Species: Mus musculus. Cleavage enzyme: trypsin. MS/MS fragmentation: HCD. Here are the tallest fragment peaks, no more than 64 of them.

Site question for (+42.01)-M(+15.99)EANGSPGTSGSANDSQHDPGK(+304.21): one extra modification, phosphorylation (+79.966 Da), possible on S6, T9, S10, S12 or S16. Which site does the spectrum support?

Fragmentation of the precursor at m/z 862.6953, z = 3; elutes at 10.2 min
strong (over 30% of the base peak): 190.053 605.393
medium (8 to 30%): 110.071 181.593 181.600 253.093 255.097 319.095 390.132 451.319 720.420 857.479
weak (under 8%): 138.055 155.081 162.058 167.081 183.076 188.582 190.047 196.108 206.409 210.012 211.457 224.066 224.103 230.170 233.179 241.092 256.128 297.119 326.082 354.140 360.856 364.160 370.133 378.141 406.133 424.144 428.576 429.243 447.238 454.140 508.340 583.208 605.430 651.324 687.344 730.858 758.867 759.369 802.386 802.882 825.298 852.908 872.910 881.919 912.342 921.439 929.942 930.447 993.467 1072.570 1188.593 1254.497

The peptide is (+42.01)-M(+15.99)EANGS(+79.97)PGTSGSANDSQHDPGK(+304.21); the site is S6. y14²⁺ at 852.908 and y16²⁺ at 929.942 can be explained by S6 but not by T9. Modification at S6 explains y13²⁺ at 802.386, y14²⁺ at 852.908 and y16²⁺ at 929.942; modification at S10 does not. The ions y12²⁺ at 758.867, y14²⁺ at 852.908 and y16²⁺ at 929.942 fit S6 and not S12.

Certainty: secure
Annotation: [(605.393, "y3"), (190.053, "b1"), (319.095, "b2"), (255.097, "b2-CH4SO"), (720.420, "y4"), (253.093, "internal HD"), (110.071, "immonium H"), (451.319, "y1"), (390.132, "b3"), (857.479, "y5"), (921.439, "y16-NH3²⁺"), (759.369, "y12²⁺+i"), (758.867, "y12²⁺"), (508.340, "y2"), (930.447, "y16²⁺+i"), (852.908, "y14²⁺"), (1072.570, "y7"), (929.942, "y16²⁺"), (429.243, "y5²⁺"), (872.910, "y15-NH3²⁺"), (651.324, "y9²⁺"), (155.081, "internal PG"), (162.058, "a1"), (802.386, "y13²⁺"), (256.128, "internal PGT")]